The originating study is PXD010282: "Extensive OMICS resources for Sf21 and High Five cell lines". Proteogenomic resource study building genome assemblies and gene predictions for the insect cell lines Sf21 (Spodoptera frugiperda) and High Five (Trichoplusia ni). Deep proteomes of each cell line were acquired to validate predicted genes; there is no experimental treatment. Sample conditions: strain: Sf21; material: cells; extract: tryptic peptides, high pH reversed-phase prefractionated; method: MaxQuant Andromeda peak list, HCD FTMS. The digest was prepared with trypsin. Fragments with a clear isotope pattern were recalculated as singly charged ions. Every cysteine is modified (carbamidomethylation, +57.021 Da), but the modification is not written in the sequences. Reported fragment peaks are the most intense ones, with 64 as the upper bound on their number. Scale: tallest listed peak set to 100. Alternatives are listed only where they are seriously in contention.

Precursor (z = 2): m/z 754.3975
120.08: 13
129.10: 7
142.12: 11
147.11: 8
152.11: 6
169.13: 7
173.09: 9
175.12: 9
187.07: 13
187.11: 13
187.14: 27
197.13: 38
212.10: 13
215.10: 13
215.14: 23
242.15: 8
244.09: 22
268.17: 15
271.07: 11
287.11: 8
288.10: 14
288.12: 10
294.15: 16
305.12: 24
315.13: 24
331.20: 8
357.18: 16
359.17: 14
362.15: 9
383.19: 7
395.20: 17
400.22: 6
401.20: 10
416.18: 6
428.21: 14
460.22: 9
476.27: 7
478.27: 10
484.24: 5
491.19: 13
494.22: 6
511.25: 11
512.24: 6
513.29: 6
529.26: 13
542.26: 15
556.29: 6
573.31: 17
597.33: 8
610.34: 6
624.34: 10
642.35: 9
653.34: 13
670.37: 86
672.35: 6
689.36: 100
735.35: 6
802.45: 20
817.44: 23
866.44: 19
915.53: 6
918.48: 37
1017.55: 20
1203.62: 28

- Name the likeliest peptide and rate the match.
  LTADQLIPNFTM[+15.9949]K
How sure: firm

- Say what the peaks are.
  F immonium 120.08, y1-H2O 129.10, y1 147.11, a2 187.14, b2-H2O 197.13, b2 215.14, b3-H2O 268.17, internal-TAD 288.12, y2 294.15, internal-ADQ 315.13, internal-DQL 357.18, internal-PNF 359.17, b4-H2O 383.19, y3 395.20, b4 401.20, internal-TADQ 416.18, internal-ADQL 428.21, internal-PNFT 460.22, y4-CH4SO 478.27, b5-H2O 511.25, b5-NH3 512.24, b5 529.26, y4 542.26, b6-H2O 624.34, b6 642.35, y6-CH4SO 689.36, y6-H2O 735.35, y7-CH4SO 802.45, y7 866.44, y8-CH4SO 915.53

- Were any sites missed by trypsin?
  No.

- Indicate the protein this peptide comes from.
  E3 ubiquitin-protein ligase CHIP (SFRICE008172.2, A0A2H1VHP7, Spodoptera frugiperda), residues 259 to 271 (other genes whose proteins hold it: 1).

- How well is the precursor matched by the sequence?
  A theoretical m/z of 754.3949 puts the error at +3.5 ppm.